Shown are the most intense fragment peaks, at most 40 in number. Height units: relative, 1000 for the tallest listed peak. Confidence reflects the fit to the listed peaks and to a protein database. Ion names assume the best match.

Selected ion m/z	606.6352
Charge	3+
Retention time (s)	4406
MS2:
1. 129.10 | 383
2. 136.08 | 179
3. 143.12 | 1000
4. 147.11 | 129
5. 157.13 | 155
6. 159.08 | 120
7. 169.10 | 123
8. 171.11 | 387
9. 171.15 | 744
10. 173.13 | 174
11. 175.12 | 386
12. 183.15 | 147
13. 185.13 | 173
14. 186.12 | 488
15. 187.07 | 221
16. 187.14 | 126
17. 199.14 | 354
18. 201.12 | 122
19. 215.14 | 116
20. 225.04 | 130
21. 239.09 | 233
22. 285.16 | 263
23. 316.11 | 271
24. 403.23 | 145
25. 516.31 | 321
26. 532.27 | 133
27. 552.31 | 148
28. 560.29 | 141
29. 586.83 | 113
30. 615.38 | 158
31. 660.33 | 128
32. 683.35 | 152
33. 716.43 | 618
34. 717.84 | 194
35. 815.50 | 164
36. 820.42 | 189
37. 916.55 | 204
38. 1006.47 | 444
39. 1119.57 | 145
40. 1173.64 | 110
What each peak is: immonium Y = 136.08, a2 = 143.12, b2 = 171.11, y1 = 175.12, b3 = 285.16, internal DAE = 316.11, y4 = 552.31, y9^2 = 560.29, y11^2 = 660.33, y5 = 683.35, y12^2 = 717.84, y6 = 820.42, y8 = 1006.47, y9 = 1119.57
Possible sequences: {"GINVDAEIGEHMLYTR": 0.99}
Calculated mass: 1816.8778 Da; Share of listed intensity explained: 41%; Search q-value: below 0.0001; Protein's organism: Paracoccus denitrificans; Measured neutral mass: 1816.884 Da

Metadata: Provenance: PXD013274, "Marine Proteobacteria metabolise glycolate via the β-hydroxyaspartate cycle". Sample organism: Paracoccus denitrificans PD1222. Recorded for this sample: strain: PD1222; material: cells; time: mid-exponential phase; extract: SDS lysate, tryptic peptides (SP3). The protease used was trypsin. These spectra were measured on Q Exactive.